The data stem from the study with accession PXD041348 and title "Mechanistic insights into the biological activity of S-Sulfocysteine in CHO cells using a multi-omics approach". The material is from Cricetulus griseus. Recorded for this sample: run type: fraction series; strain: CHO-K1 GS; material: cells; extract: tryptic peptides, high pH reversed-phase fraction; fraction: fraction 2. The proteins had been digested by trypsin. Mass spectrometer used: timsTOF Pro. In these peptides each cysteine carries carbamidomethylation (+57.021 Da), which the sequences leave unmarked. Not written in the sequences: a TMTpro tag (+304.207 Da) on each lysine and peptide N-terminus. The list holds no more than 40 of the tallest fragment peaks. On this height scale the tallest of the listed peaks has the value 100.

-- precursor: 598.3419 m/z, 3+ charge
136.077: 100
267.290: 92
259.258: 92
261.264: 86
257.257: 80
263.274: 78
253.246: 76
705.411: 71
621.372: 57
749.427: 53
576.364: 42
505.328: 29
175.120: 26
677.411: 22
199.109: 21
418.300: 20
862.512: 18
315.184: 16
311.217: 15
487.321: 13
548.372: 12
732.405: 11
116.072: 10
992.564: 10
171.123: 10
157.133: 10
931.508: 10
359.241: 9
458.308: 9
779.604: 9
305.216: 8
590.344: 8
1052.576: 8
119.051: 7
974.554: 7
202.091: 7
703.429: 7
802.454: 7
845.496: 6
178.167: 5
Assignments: 175.120: y1 +R, 359.241: y3 +AL, 458.308: y4 +V, 621.372: y5 +Y, 749.427: y6 +Q, 862.512: y7 +L, 418.300: b1 +L, 505.328: b2 +S, 576.364: b3 +A, 705.411: b4 +E, 802.454: b5 +P, 931.508: b6 +E, 732.405: y6-NH3, 845.496: y7-NH3, 487.321: b2-H2O, 548.372: a3, 677.411: a4, 136.077: Y immonium, 305.216: intact tag
Best hit: LSAEPELQYVALR
Probability correct: 0.99
Mass error: -0.9 ppm
Explained intensity: 44%
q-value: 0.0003
Measured neutral mass: 1792.004 Da
Termini: one end was not made by the enzyme
Order not fixed by the main ion series: A11-L12